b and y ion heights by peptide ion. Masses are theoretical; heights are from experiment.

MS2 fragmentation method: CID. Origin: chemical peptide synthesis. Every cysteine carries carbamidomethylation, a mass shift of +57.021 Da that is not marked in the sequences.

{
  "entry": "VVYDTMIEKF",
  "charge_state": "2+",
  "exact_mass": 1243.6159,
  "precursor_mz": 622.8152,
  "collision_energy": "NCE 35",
  "moz": [199.14, 294.18, 362.21, 384.70, 423.22, 477.23, 523.75, 536.31, 540.28, 573.28, 578.28, 667.35, 709.32, 768.40, 822.41, 883.42, 951.45, 1046.49, 1079.54, 1145.55],
  "relInt": [14, 18, 4, 1, 11, 27, 17, 14, 100, 6, 11, 7, 12, 12, 16, 15, 40, 84, 24, 2],
  "annotation": ["b_2", "y_2", "b_3", "y_6++", "y_3", "b_4", "y_8++", "y_4", "b_9++", "y_9++", "b_5", "y_5", "b_6", "y_6", "b_7", "y_7", "b_8", "y_8", "b_9", "y_9"]
}

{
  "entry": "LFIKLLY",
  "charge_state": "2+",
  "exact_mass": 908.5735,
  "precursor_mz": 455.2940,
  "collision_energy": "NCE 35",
  "moz": [182.08, 261.16, 295.17, 364.76, 374.24, 398.75, 536.34, 615.42, 649.43, 728.51, 796.50],
  "relInt": [13, 39, 2, 2, 4, 1, 11, 3, 100, 26, 6],
  "annotation": ["y_1", "b_2", "y_2", "b_6++", "b_3", "y_6++", "y_4", "b_5", "y_5", "b_6", "y_6"]
}

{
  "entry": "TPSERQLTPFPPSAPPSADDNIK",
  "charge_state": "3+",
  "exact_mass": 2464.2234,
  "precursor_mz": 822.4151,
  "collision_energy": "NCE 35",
  "moz": [430.21, 457.24, 478.74, 489.27, 505.77, 514.26, 579.30, 604.29, 606.30, 627.83, 654.83, 675.33, 676.35, 699.34, 719.87, 728.36, 755.39, 762.36, 776.89, 803.91, 852.44, 859.42, 895.96, 913.47, 956.47, 988.99, 1026.03, 1027.51, 1046.50, 1090.55, 1103.52, 1114.54, 1157.59, 1160.07, 1211.59, 1308.64, 1509.77],
  "relInt": [1, 1, 4, 6, 2, 1, 5, 2, 3, 4, 55, 3, 4, 3, 2, 4, 14, 5, 11, 100, 1, 3, 2, 9, 11, 1, 2, 3, 2, 4, 2, 3, 21, 4, 4, 3, 1],
  "annotation": ["y_8++", "b_8++", "y_9++", "y_4", "b_9++", "y_10++", "b_10++", "y_5", "y_12++", "b_11++", "y_13++", "y_6", "b_12++", "b_6", "b_13++", "y_14++", "b_14++", "y_7", "y_15++", "b_15++", "b_16++", "y_8", "b_17++", "b_8", "y_9", "b_19++", "y_19++", "y_10", "b_20++", "y_20++", "b_21++", "y_11", "b_10", "b_22++", "y_12", "y_13", "b_14"]
}

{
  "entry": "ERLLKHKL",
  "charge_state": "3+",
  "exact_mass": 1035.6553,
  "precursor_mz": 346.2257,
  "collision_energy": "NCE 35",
  "moz": [132.10, 199.13, 260.20, 263.18, 286.15, 319.72, 320.71, 389.24, 397.26, 399.24, 453.29, 454.31, 512.32, 525.35, 640.41, 777.47],
  "relInt": [10, 18, 8, 4, 2, 2, 6, 10, 33, 10, 100, 71, 22, 6, 16, 2],
  "annotation": ["y_1", "y_3++", "y_2", "y_4++", "b_2", "y_5++", "b_5++", "b_6++", "y_3", "b_3", "b_7++", "y_7++", "b_4", "y_4", "b_5", "b_6"]
}

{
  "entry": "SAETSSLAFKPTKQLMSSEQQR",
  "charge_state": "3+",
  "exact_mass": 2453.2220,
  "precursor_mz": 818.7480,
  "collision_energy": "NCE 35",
  "moz": [288.12, 389.17, 431.24, 476.20, 489.74, 553.77, 560.28, 563.23, 610.81, 617.81, 647.31, 668.34, 674.86, 676.31, 716.86, 734.34, 738.89, 747.35, 780.91, 795.43, 854.45, 860.95, 865.38, 889.96, 894.42, 904.47, 946.51, 947.98, 978.47, 990.02, 1012.50, 1022.52, 1033.54, 1076.53, 1084.06, 1106.53, 1119.57, 1140.56, 1148.58, 1220.62, 1348.71, 1432.72],
  "relInt": [1, 2, 3, 1, 1, 2, 3, 1, 2, 2, 8, 2, 1, 2, 20, 19, 100, 4, 10, 9, 16, 2, 18, 29, 4, 3, 13, 1, 11, 17, 2, 3, 18, 2, 15, 7, 2, 2, 10, 4, 3, 2],
  "annotation": ["b_3", "b_4", "y_3", "b_5", "y_8++", "y_9++", "y_4", "b_6", "b_12++", "y_10++", "y_5", "y_11++", "b_13++", "b_7", "y_12++", "y_6", "b_14++", "b_8", "y_13++", "b_15++", "y_14++", "b_16++", "y_7", "y_15++", "b_9", "b_17++", "y_16++", "b_18++", "y_8", "y_17++", "b_19++", "b_10", "y_18++", "b_20++", "y_19++", "y_9", "b_11", "b_21++", "y_20++", "b_12", "b_13", "y_12"]
}